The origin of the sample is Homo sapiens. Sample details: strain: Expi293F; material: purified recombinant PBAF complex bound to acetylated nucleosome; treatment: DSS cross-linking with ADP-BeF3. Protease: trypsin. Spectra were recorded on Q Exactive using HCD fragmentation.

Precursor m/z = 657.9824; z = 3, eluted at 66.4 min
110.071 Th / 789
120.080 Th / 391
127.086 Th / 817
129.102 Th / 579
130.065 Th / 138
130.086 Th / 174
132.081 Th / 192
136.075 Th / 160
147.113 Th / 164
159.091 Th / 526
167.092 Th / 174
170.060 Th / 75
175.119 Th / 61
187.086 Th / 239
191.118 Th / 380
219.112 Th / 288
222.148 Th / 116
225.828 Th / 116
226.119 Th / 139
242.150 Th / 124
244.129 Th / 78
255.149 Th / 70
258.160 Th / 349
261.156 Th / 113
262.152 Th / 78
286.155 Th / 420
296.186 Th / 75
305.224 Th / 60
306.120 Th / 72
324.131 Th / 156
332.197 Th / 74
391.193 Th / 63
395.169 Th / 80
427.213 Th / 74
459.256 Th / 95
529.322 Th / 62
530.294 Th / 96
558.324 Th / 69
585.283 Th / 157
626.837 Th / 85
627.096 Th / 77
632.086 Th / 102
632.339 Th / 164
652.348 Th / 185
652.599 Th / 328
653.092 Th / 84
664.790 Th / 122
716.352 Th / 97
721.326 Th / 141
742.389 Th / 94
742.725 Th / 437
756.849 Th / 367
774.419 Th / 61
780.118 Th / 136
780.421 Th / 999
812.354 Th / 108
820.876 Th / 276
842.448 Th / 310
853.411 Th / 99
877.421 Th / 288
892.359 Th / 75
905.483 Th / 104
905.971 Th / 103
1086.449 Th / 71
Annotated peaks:
y1	175.119
y2	262.152
y3	391.193
y7	892.359
y8	1086.449
y10++	664.790
y11++	721.326
y12++	756.849
y13++	820.876
y14++	877.421
y14+++	585.283
b2	219.112
b3	332.197
a2	191.118
imm H	110.071
imm F	120.080
Assignment: AFLQAILEH[Carbamidomethyl]EEQDESR, probability 0.80